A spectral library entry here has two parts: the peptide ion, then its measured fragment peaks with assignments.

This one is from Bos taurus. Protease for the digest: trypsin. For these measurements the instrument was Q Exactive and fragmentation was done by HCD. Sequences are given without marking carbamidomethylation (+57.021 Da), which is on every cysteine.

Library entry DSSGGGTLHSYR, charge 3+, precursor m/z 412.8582
145.0607; 13,
145.0974; 51,
147.1132; 31,
148.5071; 10,
155.0818; 76,
157.0612; 26,
157.0988; 12,
163.1076; 19,
171.0767; 13,
173.1301; 16,
175.0714; 91 a2,
175.1193; 54 y1,
180.6904; 12,
185.0552; 18 b2-H2O,
198.0882; 11,
203.0663; 32 b2,
216.7305; 12,
216.7813; 100,
216.8073; 21,
216.9413; 15,
216.9639; 14,
216.9857; 27,
217.0039; 23,
217.0225; 27,
217.1345; 12,
218.1499; 18,
224.1028; 21,
226.1187; 40,
226.1544; 15,
242.1142; 19,
244.0953; 12,
244.1662; 13,
258.1443; 12,
281.6404; 26 y4 2+,
283.1409; 11,
299.1353; 14,
303.9777; 22,
338.1831; 35 y2,
350.1763; 21,
362.5099; 17,
381.1831; 16,
381.6925; 12,
384.2273; 23,
388.5298; 15,
389.6977; 15,
394.5377; 20,
417.2171; 27 y7 2+,
425.2139; 60 y3,
444.2218; 16,
445.7290; 46 y8 2+,
452.7324; 20,
453.2280; 33,
461.7415; 42,
462.2357; 18,
463.7537; 12,
465.2313; 20 y9-H2O 2+,
470.7495; 76,
474.2373; 90 y9 2+,
475.2464; 14,
490.2714; 15,
496.2585; 24,
499.2587; 51,
508.7491; 34 y10-H2O 2+,
510.2530; 34,
513.2777; 30,
517.7559; 49 y10 2+,
527.2576; 20,
533.7673; 23,
542.7717; 45,
545.2561; 20,
553.2755; 44,
562.2737; 78 y4,
658.3481; 16,
664.3063; 20,
675.3573; 29 y5,
680.3395; 19,
697.3570; 46,
712.3199; 24,
715.3773; 61,
716.3644; 16,
778.3814; 27,
808.3979; 16,
826.4108; 34,
922.4449; 32,
1161.6536; 13
Match probability: 0.99

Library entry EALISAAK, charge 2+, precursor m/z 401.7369
141.0658; 22,
141.1018; 9,
143.1181; 49,
145.0607; 10,
147.1129; 97 y1,
155.0819; 19,
157.0973; 27,
157.1337; 13,
159.0765; 25,
171.1131; 11,
173.0927; 17 a2,
173.1291; 11,
175.1194; 36,
181.0611; 32,
183.0764; 12 b2-H2O,
183.1133; 30,
183.1491; 10,
185.0551; 8,
185.0920; 13,
185.1284; 10,
187.0715; 25,
197.1284; 10,
199.0711; 24,
199.1802; 29,
201.0872; 10 b2,
201.1232; 19 y2-NH3,
202.1075; 22,
215.1389; 17,
217.0171; 36,
217.0819; 99,
217.1039; 8,
218.1495; 23 y2,
227.1761; 11,
244.1658; 37,
245.0770; 79,
248.1609; 27,
258.1452; 15,
260.1968; 22,
268.1667; 8,
276.1572; 13,
288.1648; 9,
289.0964; 13,
289.1872; 9 y3,
296.1620; 9 b3-H2O,
303.9974; 11,
315.1687; 9,
319.1711; 9,
322.1860; 13,
333.1771; 76,
341.8475; 8,
342.1828; 15,
343.2353; 12,
357.5103; 8,
358.1619; 13,
363.1780; 15,
363.5145; 53,
363.8489; 19,
376.2195; 85 y4,
392.7275; 13 precursor-H2O 2+,
407.2308; 10,
408.2335; 10,
414.6705; 8,
415.1733; 14,
418.2664; 15,
420.7274; 9,
424.2164; 11,
432.2602; 8,
442.3031; 9,
446.2620; 79,
452.2237; 9,
452.7253; 23,
463.2417; 9,
463.7429; 14,
464.2431; 22,
472.2849; 13,
487.2341; 15,
489.3035; 46 y5,
490.2915; 14,
491.2855; 9,
495.7415; 17,
496.2425; 71,
505.2985; 44,
512.7672; 14,
544.2665; 9,
544.7706; 35,
545.3604; 8,
558.2913; 13,
559.3467; 100,
561.3163; 19,
562.2723; 13,
583.2460; 11,
602.3873; 19 y6,
617.3444; 12,
618.3848; 43,
629.3432; 8,
644.3635; 9,
645.3636; 9,
688.3836; 10,
690.3677; 10,
733.4059; 28
Match probability: 0.99

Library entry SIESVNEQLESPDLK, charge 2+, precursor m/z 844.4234
145.0972; 10,
147.1127; 49 y1,
155.0819; 29,
169.0971; 10,
173.0916; 9,
173.1288; 70 a2,
187.1077; 10,
201.1233; 37 b2,
212.1036; 11,
216.4243; 55,
218.1495; 16,
226.1195; 30,
228.1345; 19,
235.1193; 11,
247.1081; 47,
260.1971; 11 y2,
262.1414; 25,
265.1185; 25,
275.1031; 21,
275.1722; 12,
291.1667; 19,
301.1161; 9,
303.9926; 18,
330.1670; 15 b3,
398.1306; 9,
399.1865; 13 b4-H2O,
404.1461; 15,
409.2065; 14,
458.7475; 20,
466.7433; 10,
472.2794; 34 y4,
473.2762; 9,
489.2423; 8,
498.2600; 11 b5-H2O,
507.2745; 100,
515.2718; 43,
559.3119; 37 y5,
599.2481; 10,
599.3495; 52,
609.2289; 9,
615.3477; 49,
619.8303; 9,
626.2546; 9,
627.2375; 13,
627.8261; 11 y11-NH3 2+,
640.3063; 10,
648.8388; 11,
688.3475; 22 y6,
689.3647; 9,
697.2992; 9,
698.2769; 16,
716.2870; 10,
732.3582; 14,
739.3790; 12,
748.3638; 18,
755.2836; 11,
773.3090; 11,
796.4002; 10,
801.4297; 14 y7,
803.4326; 16,
805.3797; 14,
819.4230; 15,
832.4310; 12,
852.3685; 9,
867.4381; 12,
880.9533; 44,
881.4551; 56,
909.4660; 30,
916.4859; 47,
920.4510; 9,
929.4813; 21 y8,
932.4908; 37,
933.4802; 15,
947.4494; 9,
962.3939; 10,
1013.5405; 91,
1029.5333; 66,
1039.5081; 30,
1040.4926; 21,
1058.5262; 17 y9,
1070.5647; 39,
1071.5536; 14,
1086.5592; 22,
1146.5422; 9,
1172.5873; 43 y10,
1173.5719; 24,
1188.6022; 15,
1203.5448; 9,
1238.6289; 9,
1239.5984; 10,
1254.6407; 15 y11-NH3,
1266.6259; 19,
1271.6566; 9 y11,
1278.5671; 14,
1295.5765; 17,
1358.6843; 19 y12,
1487.7360; 9 y13,
1488.7122; 11,
1520.6572; 11,
1664.8417; 11
Match probability: 0.99

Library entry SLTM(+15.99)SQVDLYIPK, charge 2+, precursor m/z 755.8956
143.1178; 7,
143.7374; 4,
147.1127; 21 y1,
157.1334; 7,
159.0915; 7,
173.1286; 30 a2,
175.1193; 10,
185.0926; 5,
185.1281; 5,
185.1648; 5,
197.1290; 5,
200.1402; 7,
201.1240; 25 b2,
214.0537; 7,
217.1425; 5,
225.1236; 5,
226.1183; 9,
226.1565; 9 y2-H2O,
229.1188; 5 int. DL,
244.0943; 4,
244.1656; 100 y2,
249.0917; 11 int. TM(+15.99),
284.1601; 9 b3-H2O,
302.1738; 6 b3,
303.9782; 20,
304.0190; 7,
322.1850; 6,
357.2492; 15 y3,
376.1689; 5,
431.1985; 9 b4-H2O,
512.2120; 7,
514.4093; 4,
520.3159; 6 y4,
540.2776; 5,
553.2684; 6,
559.7911; 4,
613.3333; 7,
633.3917; 7 y5,
646.8297; 5 y11-H2O 2+,
647.3325; 7 y11-NH3 2+,
656.3274; 6,
690.5206; 6,
706.3289; 5,
706.8928; 5,
715.3838; 7,
721.3545; 7,
730.3940; 7,
738.3987; 5,
745.3470; 6 b7-H2O,
746.8974; 6 precursor-H2O 2+,
748.4210; 9 y6,
810.4075; 6,
821.3709; 5,
843.4586; 6,
847.4887; 13 y7,
871.4109; 5,
879.3539; 6,
931.4534; 6,
937.4178; 8,
955.4638; 6,
956.5614; 7,
975.5433; 7 y8,
1005.4919; 8,
1062.5929; 30 y9,
1063.5809; 16,
1079.5289; 6,
1110.5343; 6,
1187.6302; 5,
1209.6189; 8 y10,
1284.7385; 6,
1311.6489; 6
Match probability: 0.99